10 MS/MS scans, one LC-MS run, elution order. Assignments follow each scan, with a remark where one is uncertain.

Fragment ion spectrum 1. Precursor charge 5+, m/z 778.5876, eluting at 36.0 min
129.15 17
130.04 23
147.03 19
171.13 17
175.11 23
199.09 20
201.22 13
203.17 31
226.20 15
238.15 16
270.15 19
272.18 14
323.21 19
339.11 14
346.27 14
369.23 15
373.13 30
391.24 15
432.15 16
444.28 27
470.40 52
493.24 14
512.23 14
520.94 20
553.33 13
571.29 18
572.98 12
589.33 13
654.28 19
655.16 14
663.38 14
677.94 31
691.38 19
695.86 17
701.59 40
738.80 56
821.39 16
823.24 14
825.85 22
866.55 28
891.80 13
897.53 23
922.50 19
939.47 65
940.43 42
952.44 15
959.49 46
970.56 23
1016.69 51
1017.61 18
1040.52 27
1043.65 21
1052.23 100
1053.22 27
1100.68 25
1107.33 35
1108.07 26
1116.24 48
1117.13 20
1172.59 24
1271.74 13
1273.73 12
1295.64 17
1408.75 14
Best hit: TTSTPTPPQSTVGSSEVQANGESVHHVTVVVRPDDGSK picked at isotope +1, probability 90%
Elemental formula: C162H263N49O62
Explained intensity: 38%
Measured neutral mass: 3887.902 Da (M+1 peak)
Peak identities: {"y1+": 147.03, "y11+": 1172.59, "y12+": 1271.74, "y13+": 1408.75, "y16++": 866.55, "y18++": 959.49, "y19++": 1016.69, "y19+++": 677.94, "y20++": 1052.23, "y21++": 1116.24, "y24++": 1273.73, "y32+++": 1100.68, "b2+": 203.17, "b4+": 391.24, "b6+": 589.33, "y1-H2O+": 129.15, "y1-NH3+": 130.04, "b3-H2O+": 272.18, "b4-H2O+": 373.13, "b6-H2O+": 571.29, "a2+": 175.11}

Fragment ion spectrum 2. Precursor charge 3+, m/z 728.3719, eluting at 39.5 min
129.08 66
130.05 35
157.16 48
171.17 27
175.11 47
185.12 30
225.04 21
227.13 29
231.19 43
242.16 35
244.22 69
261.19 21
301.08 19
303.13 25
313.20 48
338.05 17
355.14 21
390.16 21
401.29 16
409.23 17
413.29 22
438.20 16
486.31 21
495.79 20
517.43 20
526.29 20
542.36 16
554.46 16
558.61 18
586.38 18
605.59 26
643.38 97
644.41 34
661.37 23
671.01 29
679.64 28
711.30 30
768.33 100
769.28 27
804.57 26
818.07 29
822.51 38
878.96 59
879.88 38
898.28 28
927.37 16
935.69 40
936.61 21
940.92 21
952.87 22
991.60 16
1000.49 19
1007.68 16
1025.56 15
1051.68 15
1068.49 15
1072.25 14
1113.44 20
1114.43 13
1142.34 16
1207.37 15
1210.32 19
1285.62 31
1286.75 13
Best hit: AIQLIENDPYEKPEHVMR picked at isotope +1, probability 99%
Elemental formula: C96H152N26O30S
Explained intensity: 34%
Measured neutral mass: 2182.094 Da (M+1 peak)
Peak identities: {"y1+": 175.11, "y4+": 542.36, "y6+": 768.33, "y8+": 1025.56, "y10+": 1285.62, "y10++": 643.38, "y13++": 822.51, "y14++": 878.96, "y15++": 935.69, "b2+": 185.12, "b3+": 313.20, "b4-NH3+": 409.23, "a2+": 157.16, "y6+ isotope": 769.28, "y10+ isotope": 1286.75}

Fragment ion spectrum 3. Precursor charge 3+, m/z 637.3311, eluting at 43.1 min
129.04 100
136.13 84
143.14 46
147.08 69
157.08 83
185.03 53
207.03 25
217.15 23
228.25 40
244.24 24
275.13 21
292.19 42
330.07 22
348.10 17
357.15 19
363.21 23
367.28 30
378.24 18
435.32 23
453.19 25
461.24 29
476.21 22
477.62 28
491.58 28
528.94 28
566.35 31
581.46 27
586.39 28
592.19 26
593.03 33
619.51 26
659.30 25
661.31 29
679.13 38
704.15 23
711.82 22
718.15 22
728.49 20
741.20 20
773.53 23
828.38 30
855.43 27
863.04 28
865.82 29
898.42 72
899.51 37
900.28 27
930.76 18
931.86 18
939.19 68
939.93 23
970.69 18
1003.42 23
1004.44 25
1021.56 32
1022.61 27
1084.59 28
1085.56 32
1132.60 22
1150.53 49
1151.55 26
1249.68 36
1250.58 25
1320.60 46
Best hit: IAYQLAVESESEQKWK picked at isotope +1, probability 99%
Elemental formula: C86H133N21O28
Explained intensity: 42%
Measured neutral mass: 1908.971 Da (M+1 peak)
Peak identities: {"y1+": 147.08, "y3+": 461.24, "y8+": 1021.56, "y9+": 1150.53, "y10+": 1249.68, "y14++": 863.04, "y15++": 898.42, "b2+": 185.03, "b3+": 348.10, "b4+": 476.21, "y1-H2O+": 129.04, "y8-H2O+": 1003.42, "y8-NH3+": 1004.44, "b3-H2O+": 330.07, "a2+": 157.08, "y11++ or b12++": 661.31, "y11+ or b12+": 1320.60, "imm(Y)": 136.13, "y9+ isotope": 1151.55, "y10+ isotope": 1250.58}

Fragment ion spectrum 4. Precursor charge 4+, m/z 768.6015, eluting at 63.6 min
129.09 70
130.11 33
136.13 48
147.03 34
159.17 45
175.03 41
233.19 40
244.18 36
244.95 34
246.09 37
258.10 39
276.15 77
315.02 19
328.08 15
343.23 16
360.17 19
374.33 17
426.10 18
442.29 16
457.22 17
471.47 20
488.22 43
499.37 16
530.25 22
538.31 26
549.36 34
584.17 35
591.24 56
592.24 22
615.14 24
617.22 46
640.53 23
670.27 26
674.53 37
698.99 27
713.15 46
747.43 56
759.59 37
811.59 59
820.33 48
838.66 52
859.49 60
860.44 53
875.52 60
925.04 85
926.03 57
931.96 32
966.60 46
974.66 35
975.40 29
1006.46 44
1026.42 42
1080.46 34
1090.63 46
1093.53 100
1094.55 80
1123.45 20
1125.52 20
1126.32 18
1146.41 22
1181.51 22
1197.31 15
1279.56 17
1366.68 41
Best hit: ANFDKESERHYIMQVVCEATQCPDTR picked at isotope +1, probability 90%
Elemental formula: C128H200N38O44S3
Explained intensity: 33%
Measured neutral mass: 3070.377 Da (M+1 peak)
Peak identities: {"y1+": 175.03, "y2+": 276.15, "y4+": 488.22, "y5+": 591.24, "y6++": 360.17, "y7+": 820.33, "y10+": 1123.45, "b13++": 811.59, "b14++": 875.52, "b14+++": 584.17, "b15++": 925.04, "b15+++": 617.22, "b16++": 974.66, "b17++": 1026.42, "b18++": 1090.63, "b9-H2O++": 530.25, "imm(Y)": 136.13, "y5+ isotope": 592.24}

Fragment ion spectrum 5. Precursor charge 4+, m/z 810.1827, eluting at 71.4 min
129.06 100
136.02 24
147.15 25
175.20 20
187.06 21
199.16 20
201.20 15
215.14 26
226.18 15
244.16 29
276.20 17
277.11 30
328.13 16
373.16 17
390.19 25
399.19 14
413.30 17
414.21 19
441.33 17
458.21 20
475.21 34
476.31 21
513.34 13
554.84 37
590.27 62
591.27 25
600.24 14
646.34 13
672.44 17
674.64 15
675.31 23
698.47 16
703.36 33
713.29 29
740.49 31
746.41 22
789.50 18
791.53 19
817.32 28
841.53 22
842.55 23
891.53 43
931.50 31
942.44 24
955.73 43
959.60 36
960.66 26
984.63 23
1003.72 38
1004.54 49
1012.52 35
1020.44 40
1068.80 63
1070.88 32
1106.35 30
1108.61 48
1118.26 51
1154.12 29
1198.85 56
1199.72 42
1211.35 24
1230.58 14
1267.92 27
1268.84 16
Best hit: VKDEQIKPAFYFALRDTIVANNLDQATR picked at isotope +1, probability 98%
Elemental formula: C145H230N40O44
Explained intensity: 37%
Measured neutral mass: 3236.702 Da (M+1 peak)
Peak identities: {"y1+": 175.20, "y2+": 276.20, "y4+": 475.21, "y5+": 590.27, "y6+": 703.36, "y7+": 817.32, "y8+": 931.50, "y17++": 959.60, "y21++": 1198.85, "b5+": 600.24, "b6+": 713.29, "b17++": 1012.52, "b17+++": 675.31, "b18++": 1068.80, "b19++": 1118.26, "b20++": 1154.12, "b22++": 1267.92, "y4-NH3+": 458.21, "b7+ or y15-H2O++": 841.53, "imm(Y)": 136.02, "y5+ isotope": 591.27}

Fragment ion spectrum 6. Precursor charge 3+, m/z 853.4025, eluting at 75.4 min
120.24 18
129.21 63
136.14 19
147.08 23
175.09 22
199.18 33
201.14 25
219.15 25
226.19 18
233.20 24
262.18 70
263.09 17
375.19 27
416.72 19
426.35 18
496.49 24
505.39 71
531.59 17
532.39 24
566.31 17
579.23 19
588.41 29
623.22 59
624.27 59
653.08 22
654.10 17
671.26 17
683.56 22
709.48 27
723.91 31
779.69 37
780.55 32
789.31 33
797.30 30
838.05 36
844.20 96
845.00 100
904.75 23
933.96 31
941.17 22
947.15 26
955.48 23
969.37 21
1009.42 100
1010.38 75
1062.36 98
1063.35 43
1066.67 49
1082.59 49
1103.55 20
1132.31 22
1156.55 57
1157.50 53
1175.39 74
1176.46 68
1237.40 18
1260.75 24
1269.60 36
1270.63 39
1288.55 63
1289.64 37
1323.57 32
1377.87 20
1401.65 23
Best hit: DRTSGSVEDDLIIFPDDCEFKR picked at isotope +1, probability 99%
Elemental formula: C109H169N29O40S
Explained intensity: 38%
Measured neutral mass: 2557.186 Da (M+1 peak)
Peak identities: {"y1+": 175.09, "y6+": 797.30, "y8+": 1009.42, "y8++": 505.39, "y9+": 1156.55, "y10+": 1269.60, "b8++": 416.72, "b10+": 1062.36, "b11+": 1175.39, "b11++": 588.41, "b12+": 1288.55, "b13+": 1401.65, "b10++ or y13-H2O+++": 531.59, "y4+ or b11-H2O++": 579.23, "imm(F)": 120.24, "y8+ isotope": 1010.38, "b10+ isotope": 1063.35, "b11+ isotope": 1176.46, "b12+ isotope": 1289.64}

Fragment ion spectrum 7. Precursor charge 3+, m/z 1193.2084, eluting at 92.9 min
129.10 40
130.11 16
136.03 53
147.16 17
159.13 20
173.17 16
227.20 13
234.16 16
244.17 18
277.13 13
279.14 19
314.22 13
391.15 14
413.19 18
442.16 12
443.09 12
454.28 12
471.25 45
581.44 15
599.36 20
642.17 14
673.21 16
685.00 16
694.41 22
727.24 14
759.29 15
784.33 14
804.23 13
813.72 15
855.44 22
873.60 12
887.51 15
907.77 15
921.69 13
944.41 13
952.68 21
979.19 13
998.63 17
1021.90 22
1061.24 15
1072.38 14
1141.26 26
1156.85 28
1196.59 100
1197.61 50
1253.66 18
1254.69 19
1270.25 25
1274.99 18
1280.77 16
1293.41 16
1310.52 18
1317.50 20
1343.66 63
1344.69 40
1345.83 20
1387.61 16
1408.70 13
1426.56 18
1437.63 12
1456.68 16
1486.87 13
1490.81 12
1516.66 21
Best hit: KLQAEDGSDAGWEEYYDYIFPEDAANQPNLK picked at isotope +1, probability 99%
Elemental formula: C160H226N38O56
Explained intensity: 50%
Protein match: Crooked neck-like protein 1 (crnkl1.S, A0A1L8G1S0)
Measured neutral mass: 3576.603 Da (M+1 peak)
Peak identities: {"y1+": 147.16, "y4+": 471.25, "y5+": 599.36, "y7+": 784.33, "y8+": 855.44, "y11+": 1196.59, "y12+": 1343.66, "y13+": 1456.68, "y22++": 1317.50, "b9+": 944.41, "b11+": 1072.38, "b13+": 1387.61, "b13++": 694.41, "b14+": 1516.66, "b14++": 759.29, "b18++": 1061.24, "y1-H2O+": 129.10, "y4-NH3+": 454.28, "y25-H2O++": 1437.63, "imm(Y)": 136.03, "imm(W)": 159.13, "y11+ isotope": 1197.61, "y12+ isotope": 1344.69}

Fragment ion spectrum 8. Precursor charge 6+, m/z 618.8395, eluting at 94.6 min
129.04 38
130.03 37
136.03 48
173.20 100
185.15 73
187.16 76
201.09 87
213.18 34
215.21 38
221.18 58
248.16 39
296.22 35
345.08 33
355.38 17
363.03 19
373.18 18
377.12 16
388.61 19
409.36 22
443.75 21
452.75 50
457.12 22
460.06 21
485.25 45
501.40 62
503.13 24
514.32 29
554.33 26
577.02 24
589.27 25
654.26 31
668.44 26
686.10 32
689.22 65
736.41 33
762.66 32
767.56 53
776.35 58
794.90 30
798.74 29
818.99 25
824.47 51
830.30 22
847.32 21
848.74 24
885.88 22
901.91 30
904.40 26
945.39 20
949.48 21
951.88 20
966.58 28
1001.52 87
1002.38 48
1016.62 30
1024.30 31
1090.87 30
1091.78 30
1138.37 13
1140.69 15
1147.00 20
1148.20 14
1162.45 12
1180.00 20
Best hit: VTLVTFNSAAHNKPSLIRDLLDSVLPHLYNETK picked at isotope +2, probability 80%; VTLVTFN[+0.9840]SAAHNKPSLIRDLLDSVLPHLYNETK picked at isotope +1, probability 5%; something unlisted, probability 15%
Measured neutral mass: 3706.993 Da (M+2 peak)
Peak identities under the best match: {"y2+": 248.16, "y3+": 377.12, "y5+": 654.26, "y6+": 767.56, "y7+": 904.40, "y7++": 452.75, "y8+": 1001.52, "y8++": 501.40, "y20++": 1162.45, "b2+": 201.09, "b5+": 514.32, "b19+++": 689.22, "y1-H2O+": 129.04, "b3-H2O+": 296.22, "b18-H2O++": 966.58, "a2+": 173.20, "imm(Y)": 136.03, "y8+ isotope": 1002.38}

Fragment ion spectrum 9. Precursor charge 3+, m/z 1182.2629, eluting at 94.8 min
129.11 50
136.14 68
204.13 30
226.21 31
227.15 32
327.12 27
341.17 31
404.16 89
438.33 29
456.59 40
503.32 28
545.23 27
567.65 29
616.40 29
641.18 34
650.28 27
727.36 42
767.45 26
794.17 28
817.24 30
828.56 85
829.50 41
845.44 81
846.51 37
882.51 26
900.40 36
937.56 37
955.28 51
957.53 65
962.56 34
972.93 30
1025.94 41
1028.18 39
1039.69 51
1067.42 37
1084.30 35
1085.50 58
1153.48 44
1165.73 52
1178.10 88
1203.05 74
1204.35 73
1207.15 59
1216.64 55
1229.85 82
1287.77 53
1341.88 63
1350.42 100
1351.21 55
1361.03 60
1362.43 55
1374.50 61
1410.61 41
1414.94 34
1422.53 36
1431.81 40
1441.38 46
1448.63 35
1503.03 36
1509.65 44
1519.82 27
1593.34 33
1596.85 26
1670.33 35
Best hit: FGVGNSPSVPPPPTGCPPNAAQ[+0.9840]LAAMQGANVLVTQR, probability 30%; FGVGNSPSVPPPPTGCPPNAAQLAAMQGANVLVTQR picked at isotope +1, probability 30%; FGVGNSPSVPPPPTGCPPN[+0.9840]AAQLAAMQGANVLVTQR, probability 20%; FGVGN[+0.9840]SPSVPPPPTGCPPNAAQLAAMQGANVLVTQR, probability 15%
Measured neutral mass: 3543.767 Da
Peak identities under the best match: {"y3+": 404.16, "y4+": 503.32, "y5+": 616.40, "y8+": 900.40, "y9+": 957.53, "y10+": 1085.50, "y11+": 1216.64, "y12+": 1287.77, "y20++": 1025.94, "b9+": 845.44, "b11+": 1039.69, "b20++": 937.56, "b21++": 972.93, "y8-H2O+": 882.51, "b6-NH3+": 545.23, "b9+ isotope": 846.51}

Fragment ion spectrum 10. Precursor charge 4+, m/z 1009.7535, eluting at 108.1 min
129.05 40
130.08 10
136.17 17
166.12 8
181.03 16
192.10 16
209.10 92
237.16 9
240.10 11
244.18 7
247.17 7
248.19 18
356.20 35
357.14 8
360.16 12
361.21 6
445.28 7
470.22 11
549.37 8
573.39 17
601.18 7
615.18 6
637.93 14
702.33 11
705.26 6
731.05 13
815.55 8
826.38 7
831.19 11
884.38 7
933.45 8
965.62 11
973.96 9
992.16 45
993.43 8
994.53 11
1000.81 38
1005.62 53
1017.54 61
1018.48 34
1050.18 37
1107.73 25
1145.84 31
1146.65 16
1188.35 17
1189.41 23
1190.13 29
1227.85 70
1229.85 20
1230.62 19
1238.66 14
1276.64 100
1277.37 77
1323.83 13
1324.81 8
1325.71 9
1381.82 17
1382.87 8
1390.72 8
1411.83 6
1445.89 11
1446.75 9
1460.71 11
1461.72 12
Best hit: AHFNMDESGLLTLDRVEAVFETVADEKPELESTLTK picked at isotope +1, probability 90%
Elemental formula: C176H280N44O62S
Explained intensity: 55%
Measured neutral mass: 4034.985 Da (M+1 peak)
Peak identities: {"y2+": 248.19, "y5+": 549.37, "y9+": 1017.54, "y10++": 573.39, "y11++": 637.93, "y13+": 1460.71, "y13++": 731.05, "y32+++": 1189.41, "y34+++": 1276.64, "b2+": 209.10, "b3+": 356.20, "b4+": 470.22, "b5+": 601.18, "b18++": 1000.81, "b19++": 1050.18, "b21++": 1188.35, "b22++": 1238.66, "b22+++": 826.38, "b24++": 1323.83, "b26++": 1445.89, "y1-H2O+": 129.05, "y4-NH3+": 445.28, "b2-NH3+": 192.10, "b13-H2O+": 1411.83, "b22-H2O++": 1229.85, "y15++ or y22+++": 831.19, "y31+++ or y10+": 1145.84, "b3+ isotope": 357.14, "y9+ isotope": 1018.48}

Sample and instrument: The material is from Xenopus laevis. Sample details: material: egg extract; extract: biotinylated H3.3 N-terminal tail peptide pull-down, streptavidin beads. The peptides result from digestion with trypsin. Run on Orbitrap Fusion, fragmented with HCD. The fragment scans are low resolution (about ±0.5 m/z).